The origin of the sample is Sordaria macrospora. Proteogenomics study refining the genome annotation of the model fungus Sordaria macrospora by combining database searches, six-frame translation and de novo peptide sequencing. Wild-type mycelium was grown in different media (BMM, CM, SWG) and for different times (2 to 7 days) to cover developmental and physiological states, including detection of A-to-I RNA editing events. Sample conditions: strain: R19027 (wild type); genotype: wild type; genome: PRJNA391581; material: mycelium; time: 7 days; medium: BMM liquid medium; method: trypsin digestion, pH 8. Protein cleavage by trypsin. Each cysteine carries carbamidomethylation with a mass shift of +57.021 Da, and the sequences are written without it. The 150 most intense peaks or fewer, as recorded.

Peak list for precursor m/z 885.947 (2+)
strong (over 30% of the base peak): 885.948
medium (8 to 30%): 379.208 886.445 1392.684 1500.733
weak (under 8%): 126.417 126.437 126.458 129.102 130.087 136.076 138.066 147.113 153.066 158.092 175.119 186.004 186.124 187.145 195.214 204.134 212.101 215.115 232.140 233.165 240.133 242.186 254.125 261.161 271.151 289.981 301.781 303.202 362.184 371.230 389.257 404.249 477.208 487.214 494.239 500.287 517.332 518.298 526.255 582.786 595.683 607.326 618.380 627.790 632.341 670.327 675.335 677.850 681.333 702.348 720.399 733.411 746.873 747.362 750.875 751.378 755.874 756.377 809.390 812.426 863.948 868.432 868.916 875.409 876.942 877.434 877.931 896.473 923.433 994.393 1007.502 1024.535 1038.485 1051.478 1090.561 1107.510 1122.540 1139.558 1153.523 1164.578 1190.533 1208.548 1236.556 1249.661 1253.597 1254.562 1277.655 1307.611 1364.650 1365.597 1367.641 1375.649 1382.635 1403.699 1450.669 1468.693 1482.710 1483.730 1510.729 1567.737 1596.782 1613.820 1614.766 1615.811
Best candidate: FLKENDQYDTLTVGK (confidence 99%)
Chemical formula: C79H123N19O27
Intensity explained: 72%
Cleavages seen: 14 of 14
Precursor neutral mass: 1769.879 Da
Fragment annotation: y1+ at 147.11, y2+ at 204.13, y3+ at 303.20, y4+ at 404.25, y5+ at 517.33, y6+ at 618.38, y7+ at 733.41, y8+ at 896.47, y9+ at 1024.54, y10+ at 1139.56, y11+ at 1253.60, y12+ at 1382.64, y13+ at 1510.73, y13++ at 755.87, y14++ at 812.43, b2+ at 261.16, b3+ at 389.26, b4+ at 518.30, b5+ at 632.34, b6+ at 747.36, b7+ at 875.41, b8+ at 1038.49, b9+ at 1153.52, b10+ at 1254.56, b10++ at 627.79, b11+ at 1367.64, b12+ at 1468.69, b13+ at 1567.74, y1-H2O+ at 129.10, y1-NH3+ at 130.09, y2-H2O+ at 186.12, y9-NH3+ at 1007.50, y10-NH3+ at 1122.54, y12-H2O+ at 1364.65, y12-NH3+ at 1365.60, y13-H2O++ at 746.87, b4-H2O+ at 500.29, b10-H2O+ at 1236.56, b11-H2O++ at 675.34, b12-H2O+ at 1450.67, a2+ at 233.17, prec-H2O++ at 876.94, prec-NH3++ at 877.43, prec++ at 885.95, internal LKE at 371.23, internal KEND at 487.21, imm. Y at 136.08, y13++ 13C at 756.38, prec-NH3++ 13C at 877.93, prec++ 13C at 886.45